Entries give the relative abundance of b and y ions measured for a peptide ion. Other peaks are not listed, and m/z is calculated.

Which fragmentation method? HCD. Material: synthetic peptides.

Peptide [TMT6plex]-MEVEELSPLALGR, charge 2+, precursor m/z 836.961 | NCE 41
m=175.119;h=0.640 "y1"
m=232.140;h=0.200 "y2"
m=345.224;h=0.140 "y3"
m=361.211;h=0.560 "b1"
m=416.262;h=0.170 "y4"
m=490.253;h=1.000 "b2"
m=529.346;h=0.040 "y5"
m=589.322;h=0.400 "b3"
m=592.338;h=0.020 "y11^2"
m=626.398;h=0.340 "y6"
m=713.430;h=0.200 "y7"
m=718.364;h=0.630 "b4"
m=826.515;h=0.320 "y8"
m=847.407;h=0.970 "b5"
m=955.557;h=0.220 "y9"
m=960.491;h=0.310 "b6"
m=1047.523;h=0.360 "b7"
m=1084.600;h=0.160 "y10"
m=1144.576;h=0.010 "b8"
m=1183.668;h=0.190 "y11"
m=1257.660;h=0.030 "b9"
m=1312.711;h=0.130 "y12"
m=1328.697;h=0.020 "b10"

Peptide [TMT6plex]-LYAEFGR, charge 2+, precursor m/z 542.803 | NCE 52
m=175.119;h=0.860 "y1"
m=232.140;h=0.190 "y2"
m=343.254;h=1.000 "b1"
m=379.209;h=0.450 "y3"
m=506.318;h=0.860 "b2"
m=508.251;h=0.050 "y4"
m=577.355;h=0.410 "b3"
m=579.289;h=0.070 "y5"
m=706.397;h=0.150 "b4"
m=742.352;h=0.070 "y6"

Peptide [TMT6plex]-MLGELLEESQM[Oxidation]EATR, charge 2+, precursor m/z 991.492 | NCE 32
m=175.119;h=0.333 "y1"
m=347.204;h=0.333 "y3"
m=361.211;h=1.000 "b1"
m=474.295;h=0.667 "b2"
m=531.316;h=0.333 "b3"
m=660.359;h=0.833 "b4"
m=773.443;h=0.667 "b5"
m=838.372;h=0.167 "y7"
m=886.527;h=0.500 "b6"
m=967.415;h=0.167 "y8"
m=1015.570;h=0.500 "b7"
m=1144.612;h=0.333 "b8"
m=1508.690;h=0.167 "y13"
m=1621.774;h=0.167 "y14"

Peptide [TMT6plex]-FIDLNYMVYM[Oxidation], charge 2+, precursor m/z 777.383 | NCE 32
m=166.053;h=0.470 "y1"
m=329.117;h=0.760 "y2"
m=377.239;h=0.050 "b1"
m=428.185;h=0.060 "y3"
m=490.323;h=0.060 "b2"
m=605.350;h=0.260 "b3"
m=718.434;h=0.180 "b4"
m=832.477;h=0.950 "b5"
m=995.540;h=0.960 "b6"
m=1126.580;h=1.000 "b7"
m=1225.649;h=0.480 "b8"
m=1388.712;h=0.060 "b9"

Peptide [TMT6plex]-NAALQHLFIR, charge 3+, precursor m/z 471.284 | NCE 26
m=175.119;h=0.180 "y1"
m=288.203;h=0.080 "y2"
m=343.211;h=0.650 "y5^2"
m=344.213;h=0.070 "b1"
m=407.240;h=0.060 "y6^2"
m=415.250;h=0.230 "b2"
m=432.748;h=0.690 "b6^2"
m=435.271;h=0.700 "y3"
m=463.782;h=0.050 "y7^2"
m=486.287;h=1.000 "b3"
m=489.290;h=0.300 "b7^2"
m=499.301;h=0.010 "y8^2"
m=534.819;h=0.020 "y9^2"
m=548.355;h=0.960 "y4"
m=562.824;h=0.150 "b8^2"
m=599.371;h=0.760 "b4"
m=619.366;h=0.060 "b9^2"
m=685.414;h=0.950 "y5"
m=727.430;h=0.900 "b5"
m=813.473;h=0.210 "y6"
m=864.489;h=0.020 "b6"
m=926.557;h=0.040 "y7"

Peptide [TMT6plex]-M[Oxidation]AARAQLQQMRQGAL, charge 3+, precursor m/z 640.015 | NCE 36
m=132.102;h=0.330 "y1"
m=203.139;h=0.124 "y2"
m=377.206;h=0.082 "b1"
m=388.219;h=0.062 "y4"
m=437.742;h=0.052 "b6^2"
m=494.284;h=0.041 "b7^2"
m=519.280;h=0.103 "b3"
m=544.320;h=0.144 "y5"
m=558.313;h=0.155 "b8^2"
m=622.343;h=0.206 "b9^2"
m=675.361;h=0.196 "y6"
m=687.863;h=0.103 "b10^2"
m=735.902;h=0.320 "y13^2"
m=771.420;h=1.000 "y14^2"
m=803.419;h=0.361 "y7"
m=858.453;h=0.072 "b13^2"
m=931.478;h=0.351 "y8"
m=1044.562;h=0.155 "y9"
m=1172.620;h=0.072 "y10"
m=1243.658;h=0.103 "y11"

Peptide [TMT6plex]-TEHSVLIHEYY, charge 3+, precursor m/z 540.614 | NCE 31
m=182.081;h=0.240 "y1"
m=299.163;h=0.500 "b3^2"
m=331.218;h=0.050 "b1"
m=342.679;h=0.480 "b4^2"
m=345.145;h=0.240 "y2"
m=392.214;h=0.410 "b5^2"
m=448.756;h=1.000 "b6^2"
m=460.260;h=0.680 "b2"
m=505.298;h=0.300 "b7^2"
m=573.827;h=0.470 "b8^2"
m=597.319;h=0.180 "b3"
m=611.246;h=0.150 "y4"
m=638.348;h=0.400 "b9^2"
m=684.351;h=0.110 "b4"
m=724.330;h=0.030 "y5"
m=783.420;h=0.160 "b5"
m=837.414;h=0.110 "y6"
m=896.504;h=0.340 "b6"
m=936.483;h=0.070 "y7"
m=1009.588;h=0.570 "b7"
m=1023.515;h=0.070 "y8"

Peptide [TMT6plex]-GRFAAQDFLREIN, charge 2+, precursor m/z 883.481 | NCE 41
m=133.061;h=0.090 "y1"
m=246.145;h=0.030 "y2"
m=287.192;h=0.090 "b1"
m=430.751;h=0.060 "b6^2"
m=443.293;h=0.180 "b2"
m=488.264;h=1.000 "b7^2"
m=531.289;h=0.050 "y4"
m=561.798;h=0.300 "b8^2"
m=618.340;h=0.230 "b9^2"
m=644.373;h=0.320 "y5"
m=661.398;h=0.040 "b4"
m=696.391;h=0.290 "b10^2"
m=732.435;h=0.100 "b5"
m=760.912;h=0.220 "b11^2"
m=791.441;h=0.270 "y6"
m=817.454;h=0.130 "b12^2"
m=860.494;h=0.080 "b6"
m=906.468;h=0.030 "y7"
m=975.521;h=0.590 "b7"
m=1105.564;h=0.100 "y9"
m=1122.589;h=0.060 "b8"
m=1176.601;h=0.030 "y10"
m=1235.673;h=0.080 "b9"
m=1323.669;h=0.040 "y11"